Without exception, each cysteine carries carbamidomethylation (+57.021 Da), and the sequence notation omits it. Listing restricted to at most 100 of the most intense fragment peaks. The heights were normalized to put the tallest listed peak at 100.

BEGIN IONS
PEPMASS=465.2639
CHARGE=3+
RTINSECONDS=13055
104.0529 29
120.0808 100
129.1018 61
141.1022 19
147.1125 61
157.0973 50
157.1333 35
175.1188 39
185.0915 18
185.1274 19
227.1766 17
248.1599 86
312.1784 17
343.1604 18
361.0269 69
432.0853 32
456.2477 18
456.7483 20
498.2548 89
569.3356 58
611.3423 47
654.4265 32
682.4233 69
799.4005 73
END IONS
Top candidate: SPLLALGMLWHR [99%]
Modifications: none; Chemical formula: C65H104N18O14S; Intensity explained: 36%; Bonds covered: 7 of 11; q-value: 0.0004; Protein: Oxidoreductase (PP_5273, Q88CA8); Position in protein: 414-425; Neutral mass: 1392.770 Da; Residues whose order the peaks leave open: S1-P2, L3-A5, G7-M8
Explained peaks: 104.0529 -> immonium M | 157.0973 -> a2 | 175.1188 -> y1 | 185.0915 -> b2 | 312.1784 -> y2 | 456.7483 -> y7 2+ | 498.2548 -> y3 | 611.3423 -> y4 | 799.4005 -> y6

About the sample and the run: Species sampled: Pseudomonas putida KT2440. The study asks how loss of the tRNA pseudouridine synthases TruA or RluA changes the proteome of Pseudomonas putida, in relation to an elevated mutation frequency. Wild-type, truA deletion and rluA deletion strains were grown in three independent cultures each to mid-log phase and compared by label-free whole-cell proteomics. Experimental condition: strain: PaW85 (KT2440 isogenic); material: whole cells; genotype: truA deletion; medium: M9 glucose + casamino acids; time: mid-log phase. Digested with trypsin. Acquisition instrument: LTQ Orbitrap XL.